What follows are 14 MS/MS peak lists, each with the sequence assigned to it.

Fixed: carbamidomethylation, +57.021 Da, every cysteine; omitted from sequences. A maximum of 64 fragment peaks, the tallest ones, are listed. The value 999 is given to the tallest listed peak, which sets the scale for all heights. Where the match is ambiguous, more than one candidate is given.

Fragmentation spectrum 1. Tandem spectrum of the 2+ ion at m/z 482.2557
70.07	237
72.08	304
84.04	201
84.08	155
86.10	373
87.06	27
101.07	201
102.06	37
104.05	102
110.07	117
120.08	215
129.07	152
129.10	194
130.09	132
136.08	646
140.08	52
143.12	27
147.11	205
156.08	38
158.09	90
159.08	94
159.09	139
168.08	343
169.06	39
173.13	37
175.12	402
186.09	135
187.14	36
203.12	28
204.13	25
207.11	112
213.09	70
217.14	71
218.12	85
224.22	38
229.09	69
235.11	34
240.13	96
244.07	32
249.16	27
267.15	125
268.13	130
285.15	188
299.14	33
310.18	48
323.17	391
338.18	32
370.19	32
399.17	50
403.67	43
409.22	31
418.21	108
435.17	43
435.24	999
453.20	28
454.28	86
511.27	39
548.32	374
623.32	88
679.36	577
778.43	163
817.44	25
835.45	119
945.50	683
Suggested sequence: QGVMLPYR [99%]
PTMs: none; Backbone bonds with an ion: 7 of 7; Neutral mass: 962.497 Da
Marked peaks: 70.07: imm(P); 72.08: imm(V); 84.04: imm(Q-NH3); 86.10: imm(L/I); 101.07: a(1); 104.05: imm(M); 136.08: imm(Y); 158.09: a(2); 168.08: b(2)-H2O; 169.06: b(2)-NH3; 175.12: y(1); 186.09: b(2); 267.15: b(3)-H2O; 268.13: b(3)-NH3; 285.15: b(3); 338.18: y(2); 399.17: b(4)-NH3; 418.21: y(3)-NH3; 435.24: y(3); 511.27: b(5)-H2O; 548.32: y(4); 679.36: y(5); 778.43: y(6); 835.45: y(7)

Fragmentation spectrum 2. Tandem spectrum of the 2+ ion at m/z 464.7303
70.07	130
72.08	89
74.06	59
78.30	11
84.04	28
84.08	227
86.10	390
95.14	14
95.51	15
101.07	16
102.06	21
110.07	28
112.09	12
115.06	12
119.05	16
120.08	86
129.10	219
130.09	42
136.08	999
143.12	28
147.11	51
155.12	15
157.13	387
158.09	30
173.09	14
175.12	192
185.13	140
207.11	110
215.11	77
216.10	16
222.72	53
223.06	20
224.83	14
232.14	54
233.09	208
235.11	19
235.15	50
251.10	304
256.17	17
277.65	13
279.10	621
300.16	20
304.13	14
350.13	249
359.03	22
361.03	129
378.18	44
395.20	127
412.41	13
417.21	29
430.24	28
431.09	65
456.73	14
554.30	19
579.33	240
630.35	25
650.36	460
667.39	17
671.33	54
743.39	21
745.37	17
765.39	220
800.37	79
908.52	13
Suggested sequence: YDAIAYGR [99%]
PTMs: none; Backbone bonds with an ion: 6 of 7; Neutral mass: 927.446 Da
Marked peaks: 86.10: imm(L/I); 112.09: imm(R-NH3); 136.08: imm(Y); 157.13: internal-AI-CO; 158.09: y(1)-NH3; 175.12: y(1); 185.13: internal-AI; 207.11: internal-AY-CO; 215.11: y(2)-NH3; 232.14: y(2); 235.11: internal-AY; 251.10: a(2); 256.17: internal-AIA; 279.10: b(2); 300.16: internal-DAI; 350.13: b(3); 378.18: y(3)-NH3; 395.20: y(3); 579.33: y(5); 650.36: y(6); 765.39: y(7)

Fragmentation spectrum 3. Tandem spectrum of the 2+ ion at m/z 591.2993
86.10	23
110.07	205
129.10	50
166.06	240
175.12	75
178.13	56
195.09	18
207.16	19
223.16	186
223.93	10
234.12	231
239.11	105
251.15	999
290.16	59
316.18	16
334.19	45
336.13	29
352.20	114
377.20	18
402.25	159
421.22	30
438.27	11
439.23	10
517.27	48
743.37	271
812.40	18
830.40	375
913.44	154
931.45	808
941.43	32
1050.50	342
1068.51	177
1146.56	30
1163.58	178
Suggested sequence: LHTSPEDQVR [99%]
PTMs: none; Backbone bonds with an ion: 7 of 9; Neutral mass: 1180.584 Da
Marked peaks: 86.10: imm(L/I); 110.07: imm(H); 175.12: y(1); 223.16: a(2); 239.11: internal-HT; 251.15: b(2); 334.19: b(3)-H2O; 352.20: b(3); 402.25: y(3); 421.22: b(4)-H2O; 439.23: b(4); 517.27: y(4); 743.37: y(6); 812.40: y(7)-H2O; 830.40: y(7); 913.44: y(8)-H2O; 931.45: y(8); 1050.50: y(9)-H2O; 1068.51: y(9)

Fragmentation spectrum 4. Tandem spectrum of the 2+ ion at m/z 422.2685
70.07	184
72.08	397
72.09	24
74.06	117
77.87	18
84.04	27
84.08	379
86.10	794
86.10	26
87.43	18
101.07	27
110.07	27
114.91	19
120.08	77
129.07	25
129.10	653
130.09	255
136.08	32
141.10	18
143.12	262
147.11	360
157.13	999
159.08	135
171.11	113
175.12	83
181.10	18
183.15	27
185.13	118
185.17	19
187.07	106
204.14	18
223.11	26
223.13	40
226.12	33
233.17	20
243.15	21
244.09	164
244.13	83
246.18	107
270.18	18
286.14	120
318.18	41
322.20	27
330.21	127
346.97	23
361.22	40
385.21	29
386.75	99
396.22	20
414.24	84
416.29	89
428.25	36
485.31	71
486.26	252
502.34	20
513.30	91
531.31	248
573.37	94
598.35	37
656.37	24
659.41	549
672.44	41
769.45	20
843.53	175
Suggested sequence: AIKDGLVK [99%]
PTMs: none; Backbone bonds with an ion: 6 of 7; Neutral mass: 842.522 Da
Marked peaks: 72.08: imm(V); 84.08: imm(K-NH3); 86.10: imm(L/I); 129.10: y(1)-H2O; 130.09: y(1)-NH3; 143.12: internal-GL-CO; 147.11: y(1); 157.13: a(2); 171.11: internal-GL; 185.13: b(2); 244.13: internal-KD; 246.18: y(2); 270.18: internal-GLV; 330.21: y(6)++; 385.21: internal-DGLV; 386.75: y(7)++; 414.24: internal-IKDG; 416.29: y(4); 428.25: b(4); 513.30: y(5)-H2O; 531.31: y(5); 598.35: b(6); 659.41: y(6); 843.53: precursor

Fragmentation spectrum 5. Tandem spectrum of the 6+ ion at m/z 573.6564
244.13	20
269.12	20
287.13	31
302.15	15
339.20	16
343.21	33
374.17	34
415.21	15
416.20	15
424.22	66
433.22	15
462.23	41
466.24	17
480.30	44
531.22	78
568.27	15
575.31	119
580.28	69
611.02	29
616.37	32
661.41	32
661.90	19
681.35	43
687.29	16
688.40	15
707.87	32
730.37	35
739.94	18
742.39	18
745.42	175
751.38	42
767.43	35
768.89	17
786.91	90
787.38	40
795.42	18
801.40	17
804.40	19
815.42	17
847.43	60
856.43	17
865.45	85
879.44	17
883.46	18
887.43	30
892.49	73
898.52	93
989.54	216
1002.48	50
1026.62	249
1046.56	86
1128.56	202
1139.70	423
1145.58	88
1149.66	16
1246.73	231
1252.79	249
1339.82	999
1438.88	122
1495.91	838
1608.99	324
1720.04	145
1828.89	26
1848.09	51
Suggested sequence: ASTNALKDLKPGNFDQQLGVSIIKNAITRPAR [90%]
PTMs: none; Backbone bonds with an ion: 11 of 31; Neutral mass: 3435.895 Da
Marked peaks: 244.13: internal-KD; 269.12: internal-PGN; 287.13: internal-TNA; 343.21: y(3); 374.17: b(4); 416.20: internal-PGNF; 480.30: y(13)+++; 531.22: internal-PGNFD; 661.41: y(12)-H2O++; 661.90: y(12)-NH3++; 739.94: y(14)-NH3++; 786.91: b(15)++; 898.52: y(8); 1026.62: y(9); 1139.70: y(10); 1252.79: y(11); 1339.82: y(12); 1438.88: y(13); 1495.91: y(14); 1608.99: y(15); 1720.04: y(16)-NH3; 1848.09: y(17)-NH3

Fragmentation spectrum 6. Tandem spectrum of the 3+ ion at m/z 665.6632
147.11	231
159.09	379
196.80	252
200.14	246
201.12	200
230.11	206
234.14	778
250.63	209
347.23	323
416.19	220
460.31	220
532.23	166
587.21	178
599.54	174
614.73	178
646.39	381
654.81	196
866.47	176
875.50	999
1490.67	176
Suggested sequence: SSVEECVSEITQWLISK [90%]
PTMs: only the fixed ones; Backbone bonds with an ion: 7 of 16; Neutral mass: 1993.968 Da
Marked peaks: 147.11: y(1); 159.09: imm(W); 201.12: internal-IS; 230.11: internal-TQ; 234.14: y(2); 347.23: y(3); 416.19: internal-TQW; 460.31: y(4); 532.23: b(5); 646.39: y(5); 875.50: y(7)

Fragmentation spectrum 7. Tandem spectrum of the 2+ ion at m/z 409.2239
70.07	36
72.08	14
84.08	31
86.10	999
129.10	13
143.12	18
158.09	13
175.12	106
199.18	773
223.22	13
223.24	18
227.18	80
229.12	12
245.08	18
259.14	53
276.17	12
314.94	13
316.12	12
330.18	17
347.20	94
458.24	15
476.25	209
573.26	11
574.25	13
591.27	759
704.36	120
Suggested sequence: LIDEATR [99%]
PTMs: none; Backbone bonds with an ion: 6 of 6; Neutral mass: 816.433 Da
Marked peaks: 86.10: imm(L/I); 158.09: y(1)-NH3; 175.12: y(1); 199.18: a(2); 227.18: b(2); 229.12: internal-ID; 245.08: internal-DE; 259.14: y(2)-NH3; 276.17: y(2); 316.12: internal-DEA; 330.18: y(3)-NH3; 347.20: y(3); 458.24: y(4)-H2O; 476.25: y(4); 573.26: y(5)-H2O; 574.25: y(5)-NH3; 591.27: y(5); 704.36: y(6)

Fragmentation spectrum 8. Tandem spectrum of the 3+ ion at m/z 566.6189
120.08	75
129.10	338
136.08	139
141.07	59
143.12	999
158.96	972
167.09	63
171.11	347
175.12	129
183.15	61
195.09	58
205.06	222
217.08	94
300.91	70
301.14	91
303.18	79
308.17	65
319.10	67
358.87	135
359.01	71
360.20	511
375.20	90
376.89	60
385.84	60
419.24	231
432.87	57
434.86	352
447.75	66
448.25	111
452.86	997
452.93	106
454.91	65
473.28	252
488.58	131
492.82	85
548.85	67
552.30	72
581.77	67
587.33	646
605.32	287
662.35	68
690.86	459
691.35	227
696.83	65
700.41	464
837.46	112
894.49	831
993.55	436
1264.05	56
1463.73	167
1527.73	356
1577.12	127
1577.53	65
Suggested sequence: GLM(+15.99)GNSEVGHLNIGAGR [99%]
PTMs: oxidation on M3; Backbone bonds with an ion: 12 of 16; Neutral mass: 1696.835 Da
Marked peaks: 143.12: a(2); 167.09: internal-GH-CO; 171.11: b(2); 175.12: y(1); 195.09: internal-GH; 205.06: internal-M(+15.99)G; 217.08: internal-SE; 303.18: y(3); 308.17: internal-GHL; 360.20: y(4); 419.24: y(8)++; 447.75: y(9)++; 473.28: y(5); 587.33: y(6); 605.32: y(12)++; 690.86: y(14)++; 700.41: y(7); 837.46: y(8); 894.49: y(9); 993.55: y(10); 1463.73: y(15)-CH4SO; 1527.73: y(15)

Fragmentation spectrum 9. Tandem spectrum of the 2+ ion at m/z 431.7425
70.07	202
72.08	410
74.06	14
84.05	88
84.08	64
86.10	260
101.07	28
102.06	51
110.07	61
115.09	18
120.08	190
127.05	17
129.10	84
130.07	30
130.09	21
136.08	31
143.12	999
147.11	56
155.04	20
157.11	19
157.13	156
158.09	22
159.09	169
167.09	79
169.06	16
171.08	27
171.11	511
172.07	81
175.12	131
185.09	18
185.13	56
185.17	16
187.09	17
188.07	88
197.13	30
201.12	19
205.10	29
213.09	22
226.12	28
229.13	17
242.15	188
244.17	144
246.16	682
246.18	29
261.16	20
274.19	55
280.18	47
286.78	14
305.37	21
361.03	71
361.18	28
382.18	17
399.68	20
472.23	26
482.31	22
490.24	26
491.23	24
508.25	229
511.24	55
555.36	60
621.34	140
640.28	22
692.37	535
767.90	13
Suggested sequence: AVALFDAR [99%]
PTMs: none; Backbone bonds with an ion: 6 of 7; Neutral mass: 861.470 Da
Marked peaks: 72.08: imm(V); 86.10: imm(L/I); 120.08: imm(F); 143.12: a(2); 157.11: y(1)-H2O; 157.13: internal-AL-CO; 158.09: y(1)-NH3; 171.11: b(2); 175.12: y(1); 185.13: internal-AL; 229.13: y(2)-NH3; 242.15: b(3); 246.16: y(2); 361.18: y(3); 490.24: y(4)-H2O; 508.25: y(4); 621.34: y(5); 692.37: y(6)

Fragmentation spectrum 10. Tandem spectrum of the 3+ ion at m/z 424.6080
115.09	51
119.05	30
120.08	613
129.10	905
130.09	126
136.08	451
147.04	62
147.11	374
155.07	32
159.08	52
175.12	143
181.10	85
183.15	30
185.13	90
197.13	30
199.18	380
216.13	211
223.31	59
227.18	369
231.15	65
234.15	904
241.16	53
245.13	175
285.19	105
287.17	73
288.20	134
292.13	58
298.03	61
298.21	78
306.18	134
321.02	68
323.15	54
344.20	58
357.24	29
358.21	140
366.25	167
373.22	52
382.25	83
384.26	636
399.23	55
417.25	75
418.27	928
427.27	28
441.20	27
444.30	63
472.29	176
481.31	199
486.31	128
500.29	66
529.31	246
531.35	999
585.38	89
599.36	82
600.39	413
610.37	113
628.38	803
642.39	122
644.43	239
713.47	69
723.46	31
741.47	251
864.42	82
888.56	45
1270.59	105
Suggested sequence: GVKVPFILLASK [99%]
PTMs: none; Backbone bonds with an ion: 8 of 11; Neutral mass: 1270.802 Da
Marked peaks: 120.08: imm(F); 129.10: a(2); 130.09: y(1)-NH3; 147.11: y(1); 159.08: internal-AS; 185.13: internal-LA; 197.13: internal-VP; 199.18: internal-IL-CO; 216.13: y(2)-H2O; 227.18: internal-IL; 234.15: y(2); 241.16: b(5)++; 245.13: internal-PF; 285.19: b(3); 287.17: y(3)-H2O; 298.21: internal-LLA; 306.18: b(6)-NH3++; 344.20: internal-VPF; 358.21: internal-PFI; 366.25: b(4)-H2O; 384.26: b(4); 418.27: y(4); 472.29: internal-KVPF; 481.31: b(5); 531.35: y(5); 600.39: a(6); 610.37: b(6)-H2O; 628.38: b(6); 644.43: y(6); 713.47: a(7); 723.46: b(7)-H2O; 741.47: b(7); 888.56: y(8)

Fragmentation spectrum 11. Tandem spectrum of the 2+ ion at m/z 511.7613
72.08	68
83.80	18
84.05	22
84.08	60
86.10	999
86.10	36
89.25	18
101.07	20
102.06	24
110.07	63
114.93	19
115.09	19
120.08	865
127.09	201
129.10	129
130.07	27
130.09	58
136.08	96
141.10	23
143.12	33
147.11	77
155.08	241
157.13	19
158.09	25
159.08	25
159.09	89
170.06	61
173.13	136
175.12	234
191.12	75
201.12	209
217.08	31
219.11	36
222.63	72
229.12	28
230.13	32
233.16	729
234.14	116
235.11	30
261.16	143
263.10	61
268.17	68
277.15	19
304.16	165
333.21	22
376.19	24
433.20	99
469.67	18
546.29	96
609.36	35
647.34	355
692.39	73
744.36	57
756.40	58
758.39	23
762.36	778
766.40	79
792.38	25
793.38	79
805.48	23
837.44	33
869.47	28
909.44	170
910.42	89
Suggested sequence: LFDTLEER [99%]
PTMs: none; Backbone bonds with an ion: 7 of 7; Neutral mass: 1021.508 Da
Marked peaks: 84.05: imm(E-H2O); 86.10: imm(L/I); 102.06: imm(E); 120.08: imm(F); 158.09: y(1)-NH3; 175.12: y(1); 217.08: internal-DT; 233.16: a(2); 235.11: internal-FD-CO; 261.16: b(2); 263.10: internal-FD; 304.16: y(2); 376.19: b(3); 433.20: y(3); 546.29: y(4); 647.34: y(5); 744.36: y(6)-H2O; 762.36: y(6); 909.44: y(7)

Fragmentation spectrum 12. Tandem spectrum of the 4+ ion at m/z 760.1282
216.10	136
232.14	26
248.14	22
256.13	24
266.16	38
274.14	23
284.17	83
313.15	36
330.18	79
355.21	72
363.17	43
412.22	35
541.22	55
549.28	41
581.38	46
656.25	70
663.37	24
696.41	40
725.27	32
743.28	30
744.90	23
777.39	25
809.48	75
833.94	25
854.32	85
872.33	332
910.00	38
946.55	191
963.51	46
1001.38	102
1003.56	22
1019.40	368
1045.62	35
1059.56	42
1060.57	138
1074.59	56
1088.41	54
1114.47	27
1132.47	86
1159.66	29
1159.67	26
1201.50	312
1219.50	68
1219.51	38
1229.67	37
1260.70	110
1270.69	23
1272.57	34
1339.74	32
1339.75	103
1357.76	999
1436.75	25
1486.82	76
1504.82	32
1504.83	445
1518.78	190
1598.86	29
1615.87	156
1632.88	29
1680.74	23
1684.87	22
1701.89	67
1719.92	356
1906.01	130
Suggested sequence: (-17.03)-QADKDDSEFLSVSQFPTNVHLDLIAHK [99%]
PTMs: cyclisation to pyroglutamate on the N-terminus; Backbone bonds with an ion: 20 of 26; Neutral mass: 3036.484 Da
Marked peaks: 216.10: internal-SQ; 256.13: internal-SVS-H2O; 266.16: y(2)-H2O; 274.14: internal-SVS; 284.17: y(2); 313.15: internal-PTN; 355.21: y(3); 363.17: internal-SQF; 412.22: internal-PTNV; 541.22: b(5); 549.28: internal-PTNVH; 581.38: y(5); 656.25: b(6); 696.41: y(6); 725.27: b(7)-H2O; 743.28: b(7); 809.48: y(7); 854.32: b(8)-H2O; 872.33: b(8); 910.00: y(16)++; 946.55: y(8); 1001.38: b(9)-H2O; 1019.40: b(9); 1045.62: y(9); 1074.59: y(19)-H2O++; 1114.47: b(10)-H2O; 1132.47: b(10); 1159.66: y(10); 1201.50: b(11)-H2O; 1219.51: b(11); 1260.70: y(11); 1339.75: y(12)-H2O; 1357.76: y(12); 1486.82: y(13)-H2O; 1504.83: y(13); 1615.87: y(14)-NH3; 1632.88: y(14); 1680.74: b(15); 1701.89: y(15)-H2O; 1719.92: y(15); 1906.01: y(17)

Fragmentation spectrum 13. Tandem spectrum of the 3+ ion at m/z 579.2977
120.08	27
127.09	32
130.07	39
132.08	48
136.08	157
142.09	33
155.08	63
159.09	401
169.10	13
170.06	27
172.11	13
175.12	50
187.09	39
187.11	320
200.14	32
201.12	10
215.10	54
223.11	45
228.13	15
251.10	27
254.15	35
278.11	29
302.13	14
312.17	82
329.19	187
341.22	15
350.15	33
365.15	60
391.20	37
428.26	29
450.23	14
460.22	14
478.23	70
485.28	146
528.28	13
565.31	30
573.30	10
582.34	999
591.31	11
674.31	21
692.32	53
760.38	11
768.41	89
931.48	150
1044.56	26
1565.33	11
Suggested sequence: DVSYNLIYWPGVPGR [99%]
PTMs: none; Backbone bonds with an ion: 10 of 14; Neutral mass: 1734.871 Da
Marked peaks: 127.09: internal-PG-CO; 136.08: imm(Y); 155.08: internal-PG; 159.09: imm(W); 175.12: y(1); 187.11: a(2); 200.14: internal-NL-CO; 215.10: b(2); 223.11: internal-SY-CO; 228.13: internal-NL; 251.10: internal-SY; 254.15: internal-PGV; 278.11: internal-YN; 302.13: b(3); 312.17: y(3)-NH3; 329.19: y(3); 341.22: internal-NLI; 350.15: internal-YW; 365.15: internal-SYN; 391.20: internal-YNL; 428.26: y(4); 478.23: internal-SYNL; 485.28: y(5); 565.31: y(6)-NH3; 573.30: precursor-H2O+++; 582.34: y(6); 692.32: b(6); 768.41: y(7); 931.48: y(8); 1044.56: y(9)

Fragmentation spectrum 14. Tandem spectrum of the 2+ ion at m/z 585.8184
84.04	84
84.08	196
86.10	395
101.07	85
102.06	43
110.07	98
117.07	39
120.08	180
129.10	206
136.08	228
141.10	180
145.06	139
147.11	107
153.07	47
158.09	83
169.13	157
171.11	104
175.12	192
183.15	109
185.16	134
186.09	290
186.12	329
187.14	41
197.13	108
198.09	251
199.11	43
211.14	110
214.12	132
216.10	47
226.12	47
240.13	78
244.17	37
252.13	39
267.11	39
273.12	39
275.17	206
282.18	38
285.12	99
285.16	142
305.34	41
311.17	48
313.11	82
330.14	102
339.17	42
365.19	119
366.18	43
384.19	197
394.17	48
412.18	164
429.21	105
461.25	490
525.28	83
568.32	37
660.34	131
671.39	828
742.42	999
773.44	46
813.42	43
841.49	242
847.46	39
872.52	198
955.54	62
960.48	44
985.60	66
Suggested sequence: GSANVAPIWGAK [99%]
PTMs: none; Backbone bonds with an ion: 8 of 11; Neutral mass: 1169.622 Da
Marked peaks: 84.08: imm(K-NH3); 86.10: imm(L/I); 117.07: a(2); 129.10: y(1)-H2O; 145.06: b(2); 147.11: y(1); 158.09: internal-AN-CO; 171.11: internal-VA; 183.15: internal-PI-CO; 186.09: internal-AN; 186.12: internal-NV-CO; 198.09: b(3)-H2O; 211.14: internal-PI; 214.12: internal-NV; 216.10: b(3); 273.12: internal-SAN; 275.17: y(3); 282.18: internal-API; 285.16: internal-ANV; 313.11: b(4)-NH3; 330.14: b(4); 412.18: b(5)-NH3; 429.21: b(5); 461.25: y(4); 525.28: internal-PIWGA; 671.39: y(6); 742.42: y(7); 841.49: y(8); 955.54: y(9)

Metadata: Species of origin: Verticillium dahliae JR2. Digest: trypsin. The instrument in this experiment was Q Exactive HF. Fragments with a clear isotope pattern were recalculated as singly charged ions.